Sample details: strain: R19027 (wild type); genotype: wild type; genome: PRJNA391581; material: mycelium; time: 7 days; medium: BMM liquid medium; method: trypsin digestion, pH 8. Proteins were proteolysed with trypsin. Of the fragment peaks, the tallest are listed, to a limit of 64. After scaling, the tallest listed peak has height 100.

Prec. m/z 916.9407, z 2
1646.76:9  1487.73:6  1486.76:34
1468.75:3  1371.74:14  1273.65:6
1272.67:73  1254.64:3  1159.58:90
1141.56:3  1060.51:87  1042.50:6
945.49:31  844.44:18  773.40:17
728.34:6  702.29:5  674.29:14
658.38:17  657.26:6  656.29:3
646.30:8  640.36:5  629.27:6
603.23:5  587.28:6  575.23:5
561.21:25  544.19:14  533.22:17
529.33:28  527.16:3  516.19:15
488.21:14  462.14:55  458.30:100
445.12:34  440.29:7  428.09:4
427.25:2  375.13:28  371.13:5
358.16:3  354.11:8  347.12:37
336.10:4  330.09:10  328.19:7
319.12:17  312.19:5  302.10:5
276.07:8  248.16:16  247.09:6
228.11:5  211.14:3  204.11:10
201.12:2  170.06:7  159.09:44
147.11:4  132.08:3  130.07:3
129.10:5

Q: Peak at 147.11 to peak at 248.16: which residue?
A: The match is threonine (T): gap 101.05, residue mass 101.05.

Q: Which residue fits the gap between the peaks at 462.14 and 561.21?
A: Subtraction gives 99.07, which matches the residue mass of valine (V) (99.07).

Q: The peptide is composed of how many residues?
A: Number of residues: 16.

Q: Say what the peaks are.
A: y1 +K (147.11); y2 +T (248.16); y4 +PL (458.30); y5 +A (529.33); y6 +E (658.38); y7 +D (773.40); y8 +A (844.44); y9 +T (945.49); y10 +D (1060.51); y11 +V (1159.58); y12 +L (1272.67); y13 +V (1371.74); y14 +D (1486.76); b2 +WC(cam) (347.12); b3 +D (462.14); b4 +V (561.21); b5 +L (674.29); y1-H2O (129.10); y4-H2O (440.29); y6-H2O (640.36); y10-H2O (1042.50); y14-H2O (1468.75); b5-H2O (656.29); a2 (319.12); a4 (533.22); a5 (646.30); internal-PL (211.14); internal-C(cam)D (276.07); internal-PLT (312.19); internal-DVL (328.19); internal-C(cam)DV (375.13); internal-DVLV (427.25); internal-C(cam)DVL (488.21); immonium W (159.09)

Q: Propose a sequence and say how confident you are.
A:
1) WC(cam)DVLVDTADEAPLTK (near certain, 99%)

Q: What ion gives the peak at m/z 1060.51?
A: Ion: y10. m/z: 1060.51. Corresponds to the last 10 residues (DTADEAPLTK), charge 1+.